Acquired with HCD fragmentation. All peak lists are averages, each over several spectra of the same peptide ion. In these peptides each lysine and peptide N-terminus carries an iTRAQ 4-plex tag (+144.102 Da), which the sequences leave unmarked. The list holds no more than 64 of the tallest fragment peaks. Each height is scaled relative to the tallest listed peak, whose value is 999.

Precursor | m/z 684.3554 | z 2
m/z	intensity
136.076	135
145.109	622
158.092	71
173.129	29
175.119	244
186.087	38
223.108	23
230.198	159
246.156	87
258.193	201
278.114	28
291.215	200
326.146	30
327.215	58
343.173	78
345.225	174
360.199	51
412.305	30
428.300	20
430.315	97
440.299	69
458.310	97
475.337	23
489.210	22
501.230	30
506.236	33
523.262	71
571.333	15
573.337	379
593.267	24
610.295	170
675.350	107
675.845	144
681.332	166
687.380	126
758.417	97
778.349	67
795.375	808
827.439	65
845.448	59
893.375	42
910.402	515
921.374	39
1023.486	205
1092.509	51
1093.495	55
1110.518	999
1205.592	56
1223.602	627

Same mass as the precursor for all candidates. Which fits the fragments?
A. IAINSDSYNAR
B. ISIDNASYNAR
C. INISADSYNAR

(B)

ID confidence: 0.99
Explained peaks: 1110.518 y10, 795.375 y7, 145.109 intact tag, 910.402 y8, 573.337 b4, 175.119 y1, 1023.486 y9, 258.193 b1, 345.225 b2, 610.295 y5, 681.332 y6, 230.198 a1, 675.845 p-NH3^2+, 136.076 immonium Y, 687.380 b5, 675.350 p-H2O^2+, 430.315 a3, 458.310 b3, 758.417 b6, 246.156 y2, 343.173 y3-NH3, 523.262 y4, 158.092 y1-NH3, 440.299 b3-H2O, 778.349 y7-NH3, 827.439 b7-H2O, 845.448 b7, 327.215 b2-H2O, 1093.495 y10-NH3, 360.199 y3, 1092.509 y10-H2O, 893.375 y8-NH3, 186.087 internal NA, 506.236 y4-NH3, 278.114 internal YN, 593.267 y5-NH3